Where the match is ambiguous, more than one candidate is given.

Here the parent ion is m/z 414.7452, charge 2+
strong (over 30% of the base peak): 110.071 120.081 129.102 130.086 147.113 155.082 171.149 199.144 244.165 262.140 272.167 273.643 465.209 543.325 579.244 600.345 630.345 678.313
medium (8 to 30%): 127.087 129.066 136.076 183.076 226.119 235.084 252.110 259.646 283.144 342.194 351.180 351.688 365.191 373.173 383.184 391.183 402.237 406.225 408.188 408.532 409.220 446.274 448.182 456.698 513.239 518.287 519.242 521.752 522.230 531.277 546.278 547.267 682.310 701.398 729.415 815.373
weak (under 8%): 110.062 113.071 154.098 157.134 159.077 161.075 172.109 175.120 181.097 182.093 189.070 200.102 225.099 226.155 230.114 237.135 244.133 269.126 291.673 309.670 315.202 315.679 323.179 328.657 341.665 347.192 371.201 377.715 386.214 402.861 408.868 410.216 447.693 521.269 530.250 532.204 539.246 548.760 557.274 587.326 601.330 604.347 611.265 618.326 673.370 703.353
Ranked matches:
  VVVESAPK	99%
Modifications: none; Chemical formula: C37H65N9O12; Calculated monoisotopic mass: 827.4753 Da; Precursor error: +0.7 ppm; Explained intensity: 27%; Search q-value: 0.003; Neutral mass: 827.476 Da; Residues whose order the peaks leave open: none
Fragment matches: y1-H2O at 129.102, y1-NH3 at 130.086, y1 at 147.113, a2 at 171.149, b2 at 199.144, y2-H2O at 226.155, y2 at 244.165, y3 at 315.202, y6 2+ at 315.679, y4 at 402.237, y5 at 531.277, y6 at 630.345, y7 at 729.415

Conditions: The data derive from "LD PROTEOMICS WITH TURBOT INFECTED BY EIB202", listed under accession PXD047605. Sample from Scophthalmus maximus. Sample details: material: liver lipid droplets; time: 48 hours post-injection; treatment: PBS injection (control). Proteins were subjected to digestion with trypsin. Instrument: Q Exactive HF; fragmentation: HCD.